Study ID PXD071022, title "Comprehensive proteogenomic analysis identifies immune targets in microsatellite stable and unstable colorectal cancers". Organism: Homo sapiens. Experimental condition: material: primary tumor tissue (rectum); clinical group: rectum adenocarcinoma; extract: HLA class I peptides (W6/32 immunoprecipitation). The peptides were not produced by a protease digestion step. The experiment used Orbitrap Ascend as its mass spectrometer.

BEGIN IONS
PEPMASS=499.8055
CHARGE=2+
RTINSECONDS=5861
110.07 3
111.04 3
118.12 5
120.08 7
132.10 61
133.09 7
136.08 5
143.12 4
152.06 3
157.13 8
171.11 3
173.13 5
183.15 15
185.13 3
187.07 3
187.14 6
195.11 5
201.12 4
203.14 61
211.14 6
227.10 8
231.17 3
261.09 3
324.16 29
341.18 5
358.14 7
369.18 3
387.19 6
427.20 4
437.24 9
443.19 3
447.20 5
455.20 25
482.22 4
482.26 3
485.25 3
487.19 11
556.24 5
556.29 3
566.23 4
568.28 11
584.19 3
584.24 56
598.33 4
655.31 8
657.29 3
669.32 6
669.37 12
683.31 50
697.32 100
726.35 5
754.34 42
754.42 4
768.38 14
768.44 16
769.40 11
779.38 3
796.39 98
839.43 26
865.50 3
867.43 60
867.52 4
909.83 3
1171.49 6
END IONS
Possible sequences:
1) LAYHLAVVL (0.90)
Theoretical neutral mass: 997.5961 Da
Precursor neutral mass: 997.596 Da
Peak labels: {"110.07": "imm. H", "132.10": "y1", "136.08": "imm. Y", "157.13": "a2", "185.13": "b2", "231.17": "y2", "485.25": "b4", "598.33": "b5", "669.37": "b6", "768.44": "b7", "867.52": "b8"}